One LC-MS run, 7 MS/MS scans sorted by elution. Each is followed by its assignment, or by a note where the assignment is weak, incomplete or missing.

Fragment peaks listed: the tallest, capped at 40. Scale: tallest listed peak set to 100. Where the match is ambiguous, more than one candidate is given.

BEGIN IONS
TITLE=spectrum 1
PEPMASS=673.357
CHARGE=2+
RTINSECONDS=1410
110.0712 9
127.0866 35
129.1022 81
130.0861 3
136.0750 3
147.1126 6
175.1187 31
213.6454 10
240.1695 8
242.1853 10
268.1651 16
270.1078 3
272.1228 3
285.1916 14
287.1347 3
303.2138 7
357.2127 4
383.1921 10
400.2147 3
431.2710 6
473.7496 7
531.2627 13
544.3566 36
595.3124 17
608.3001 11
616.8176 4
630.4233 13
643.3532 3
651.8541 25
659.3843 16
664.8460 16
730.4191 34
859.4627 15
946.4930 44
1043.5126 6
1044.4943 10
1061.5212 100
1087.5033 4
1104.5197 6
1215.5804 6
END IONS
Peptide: LK[Carbamyl]DSEADLQKR
Confidence: 90%
Intensity explained: 61%; Residues the ladder does not order: none
Annotated peaks:
y1: 175.1187
y2: 303.2138
y3: 431.2710
y4: 544.3566
y5: 659.3843
y6: 730.4191
y7: 859.4627
y8: 946.4930
y8++: 473.7496
y9: 1061.5212
y9++: 531.2627
y10++: 616.8176
b2: 285.1916
b3: 400.2147
y9-NH3: 1044.4943
y10-NH3++: 608.3001
b2-NH3: 268.1651
b3-NH3: 383.1921
prec-NH3++: 664.8460
K[Carbamyl]D internal: 287.1347

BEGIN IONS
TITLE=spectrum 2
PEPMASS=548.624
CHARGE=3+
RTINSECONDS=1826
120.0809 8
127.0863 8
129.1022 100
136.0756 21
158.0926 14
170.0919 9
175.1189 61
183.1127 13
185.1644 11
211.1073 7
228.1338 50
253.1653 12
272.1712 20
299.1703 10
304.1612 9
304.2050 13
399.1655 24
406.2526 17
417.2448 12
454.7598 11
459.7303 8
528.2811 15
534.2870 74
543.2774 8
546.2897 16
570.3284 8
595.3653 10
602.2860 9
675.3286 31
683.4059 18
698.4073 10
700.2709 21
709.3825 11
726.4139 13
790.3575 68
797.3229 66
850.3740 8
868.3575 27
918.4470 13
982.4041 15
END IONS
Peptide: LRK[Carbamyl]PGMKDEELER
Confidence: 90%
Intensity explained: 36%; Residues the ladder does not order: L1-K3, P4-G5
Annotated peaks:
y1: 175.1189
y2: 304.1612
y3: 417.2448
y4: 546.2897
y5: 675.3286
y6: 790.3575
y7: 918.4470
y7++: 459.7303
y10++: 602.2860
b5: 595.3653
b6: 726.4139
y1-NH3: 158.0926
y4-H2O: 528.2811
b2-NH3: 253.1653
b2-NH3++: 127.0863
b6-NH3: 709.3825
a6: 698.4073

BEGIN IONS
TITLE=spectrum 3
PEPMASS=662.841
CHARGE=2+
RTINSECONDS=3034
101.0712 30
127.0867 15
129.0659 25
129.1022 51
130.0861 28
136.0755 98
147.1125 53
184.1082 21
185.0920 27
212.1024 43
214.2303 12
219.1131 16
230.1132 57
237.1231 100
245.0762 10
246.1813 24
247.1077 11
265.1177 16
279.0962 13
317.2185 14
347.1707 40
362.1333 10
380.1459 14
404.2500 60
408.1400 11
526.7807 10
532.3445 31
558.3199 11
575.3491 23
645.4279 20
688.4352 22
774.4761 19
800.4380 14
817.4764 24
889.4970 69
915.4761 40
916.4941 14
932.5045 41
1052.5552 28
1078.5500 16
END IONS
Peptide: GATYDEIK[Carbamyl]SAVK
Confidence: 90%
Intensity explained: 71%; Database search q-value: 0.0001; Residues the ladder does not order: G1-A2
Annotated peaks:
y1: 147.1125
y2: 246.1813
y3: 317.2185
y4: 404.2500
y5: 575.3491
y6: 688.4352
y7: 817.4764
y8: 932.5045
b2: 129.0659
b3: 230.1132
y1-H2O: 129.1022
y1-NH3: 130.0861
y5-NH3: 558.3199
y8-NH3: 915.4761
y9-NH3: 1078.5500
b3-H2O: 212.1024
a2: 101.0712
TY-CO internal: 237.1231
DE internal: 245.0762
TY-H2O internal: 247.1077
TY internal: 265.1177
YD internal: 279.0962
TYD-H2O internal: 362.1333
TYD internal: 380.1459
YDE internal: 408.1400
immonium Y: 136.0755

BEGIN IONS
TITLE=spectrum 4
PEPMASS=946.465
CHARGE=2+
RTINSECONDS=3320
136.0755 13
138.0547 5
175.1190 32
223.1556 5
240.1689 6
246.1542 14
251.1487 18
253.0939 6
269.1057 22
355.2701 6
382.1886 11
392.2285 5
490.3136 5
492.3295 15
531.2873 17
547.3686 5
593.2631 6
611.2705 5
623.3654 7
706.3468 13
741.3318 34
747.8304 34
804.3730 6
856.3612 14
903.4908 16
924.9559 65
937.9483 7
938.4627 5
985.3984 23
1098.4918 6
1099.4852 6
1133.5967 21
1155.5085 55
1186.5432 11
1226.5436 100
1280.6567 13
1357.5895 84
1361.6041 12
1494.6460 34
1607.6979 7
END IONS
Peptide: K[Carbamyl]LLHMAGIEDC[Carbamidomethyl]YTAAR
Confidence: 80%
Other possibilities: [Carbamyl]-KLLHMAGIEDC[Carbamidomethyl]YTAAR (10%)
These differ only in where the modification sits.
Annotated peaks, taking the likeliest candidate:
y1: 175.1190
y2: 246.1542
y6: 741.3318
y7: 856.3612
y8: 985.3984
y9: 1098.4918
y10: 1155.5085
y11: 1226.5436
y12: 1357.5895
y13: 1494.6460
y13++: 747.8304
y14++: 804.3730
b10-H2O: 1133.5967
prec-NH3++: 937.9483
LH-CO internal: 223.1556
LH internal: 251.1487
HM internal: 269.1057
LHM internal: 382.1886
immonium Y: 136.0755

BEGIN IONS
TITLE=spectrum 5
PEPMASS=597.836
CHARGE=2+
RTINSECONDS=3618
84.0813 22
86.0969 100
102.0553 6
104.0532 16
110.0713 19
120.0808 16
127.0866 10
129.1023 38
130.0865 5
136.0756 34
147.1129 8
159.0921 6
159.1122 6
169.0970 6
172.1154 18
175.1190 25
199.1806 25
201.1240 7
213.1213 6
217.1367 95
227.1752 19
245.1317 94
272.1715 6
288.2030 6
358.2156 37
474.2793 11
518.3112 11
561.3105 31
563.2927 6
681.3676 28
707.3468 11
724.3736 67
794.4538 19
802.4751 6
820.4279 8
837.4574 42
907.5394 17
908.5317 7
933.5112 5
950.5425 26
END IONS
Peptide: MLLLYSGK[Carbamyl]AR
Confidence: 90%
Intensity explained: 70%; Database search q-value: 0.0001; Residues the ladder does not order: M1-L2, G7-A9
Annotated peaks:
y1: 175.1190
y4: 474.2793
y5: 561.3105
y6: 724.3736
y7: 837.4574
y8: 950.5425
b2: 245.1317
b3: 358.2156
y6-NH3: 707.3468
y7-NH3: 820.4279
y8-NH3: 933.5112
a2: 217.1367
LL-CO internal: 199.1806
LL internal: 227.1752
immonium L/I: 86.0969
immonium M: 104.0532
immonium Y: 136.0756

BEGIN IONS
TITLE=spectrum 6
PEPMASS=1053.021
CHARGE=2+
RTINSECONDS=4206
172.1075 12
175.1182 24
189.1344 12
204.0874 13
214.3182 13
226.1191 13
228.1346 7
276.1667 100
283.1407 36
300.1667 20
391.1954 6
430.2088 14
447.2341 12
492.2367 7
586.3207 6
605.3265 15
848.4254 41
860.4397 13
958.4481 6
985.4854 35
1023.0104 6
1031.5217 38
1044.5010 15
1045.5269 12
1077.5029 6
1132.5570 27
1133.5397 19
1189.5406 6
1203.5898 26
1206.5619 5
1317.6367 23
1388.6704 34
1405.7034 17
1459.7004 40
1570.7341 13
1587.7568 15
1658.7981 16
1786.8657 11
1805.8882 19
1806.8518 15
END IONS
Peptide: [Carbamyl]-KQFAQAANAFHGWLTDTR
Confidence: 55%
Other possibilities: K[Carbamyl]QFAQAANAFHGWLTDTR (30%)
These differ only in where the modification sits.
Annotated peaks, taking the likeliest candidate:
y1: 175.1182
y2: 276.1667
y3: 391.1954
y4: 492.2367
y5: 605.3265
y7: 848.4254
y8: 985.4854
y9: 1132.5570
y10: 1203.5898
y11: 1317.6367
y12: 1388.6704
y13: 1459.7004
y14: 1587.7568
y15: 1658.7981
y16: 1805.8882
b1: 172.1075
b2: 300.1667
b3: 447.2341
y14-NH3: 1570.7341
y17-H2O++: 958.4481
b2-NH3: 283.1407
b3-NH3: 430.2088
prec-NH3++: 1044.5010

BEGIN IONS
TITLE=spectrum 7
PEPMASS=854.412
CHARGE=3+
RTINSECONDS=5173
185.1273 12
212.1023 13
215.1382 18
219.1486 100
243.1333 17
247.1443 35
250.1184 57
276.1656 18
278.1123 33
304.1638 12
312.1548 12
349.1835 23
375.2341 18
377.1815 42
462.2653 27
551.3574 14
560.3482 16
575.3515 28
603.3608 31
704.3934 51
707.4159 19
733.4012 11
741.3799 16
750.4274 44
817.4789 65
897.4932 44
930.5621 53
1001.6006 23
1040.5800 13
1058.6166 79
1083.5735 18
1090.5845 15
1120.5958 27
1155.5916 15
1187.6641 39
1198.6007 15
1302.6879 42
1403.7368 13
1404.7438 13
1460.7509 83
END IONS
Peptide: NYVALEDTLESQDWFFGK[Carbamyl]VTR
Confidence: 40%
Annotated peaks:
y2: 276.1656
y3: 375.2341
y5: 603.3608
y6: 750.4274
y7: 897.4932
y8: 1083.5735
y9: 1198.6007
b2: 278.1123
b3: 377.1815
y6-NH3: 733.4012
a2: 250.1184
a3: 349.1835

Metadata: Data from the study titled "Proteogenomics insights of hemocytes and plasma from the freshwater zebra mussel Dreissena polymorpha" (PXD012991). Species: Dreissena polymorpha. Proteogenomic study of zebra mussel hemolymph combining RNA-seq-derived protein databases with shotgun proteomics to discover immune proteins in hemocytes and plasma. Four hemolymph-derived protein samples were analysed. The protease used was trypsin. Spectra from Q Exactive.